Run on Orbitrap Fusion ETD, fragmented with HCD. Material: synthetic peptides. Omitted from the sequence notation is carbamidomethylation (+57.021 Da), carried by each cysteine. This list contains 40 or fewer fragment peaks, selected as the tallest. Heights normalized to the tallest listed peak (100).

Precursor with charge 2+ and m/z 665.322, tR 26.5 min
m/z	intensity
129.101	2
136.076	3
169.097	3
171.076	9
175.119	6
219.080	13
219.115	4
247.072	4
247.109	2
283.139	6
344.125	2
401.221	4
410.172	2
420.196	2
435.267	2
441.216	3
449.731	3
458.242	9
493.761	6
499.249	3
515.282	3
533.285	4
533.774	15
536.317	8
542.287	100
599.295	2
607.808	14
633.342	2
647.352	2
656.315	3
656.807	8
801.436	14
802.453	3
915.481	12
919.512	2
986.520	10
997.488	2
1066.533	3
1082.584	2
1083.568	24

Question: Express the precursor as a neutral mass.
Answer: Neutral mass: 1328.629 Da; formula: (m/z − 1.00728) × 2.

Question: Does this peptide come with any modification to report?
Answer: Negative.

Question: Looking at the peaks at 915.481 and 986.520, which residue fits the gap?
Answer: With a residue mass of 71.037, alanine (A) matches the gap of 71.039.

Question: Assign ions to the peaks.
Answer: y1 at 175.12 | y3 at 435.27 | y4 at 536.32 | y6 at 801.44 | y6²⁺ at 401.22 | y7 at 915.48 | y7²⁺ at 458.24 | y8 at 986.52 | y8²⁺ at 493.76 | y9 at 1083.57 | y9²⁺ at 542.29 | y10²⁺ at 607.81 | b2 at 247.07 | b3 at 344.13 | y5-NH3 at 647.35 | y7-NH3²⁺ at 449.73 | y9-NH3 at 1066.53 | y9-H2O²⁺ at 533.29 | y9-NH3²⁺ at 533.77 | y10-NH3²⁺ at 599.30 | a2 at 219.08 | p-H2O²⁺ at 656.32 | p-NH3²⁺ at 656.81 | int PA at 169.10 | int PAN at 283.14 | int PANH at 420.20 | y6 iso1 at 802.45

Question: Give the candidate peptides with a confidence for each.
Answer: DMPANHQTFLR
Chance of being right: 99%
Not ruled out: none

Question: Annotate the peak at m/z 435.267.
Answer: m/z 435.267 = y3; the last 3 residues (FLR), charge 1+.

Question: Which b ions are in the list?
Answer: b2 and b3.

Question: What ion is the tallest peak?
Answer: The peak at m/z 542.287 is the ion y9²⁺, which here means the last 9 residues (PANHQTFLR), charge 2+.

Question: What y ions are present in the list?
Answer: y1, y3, y4, y6, y7, y8, y9 and y10.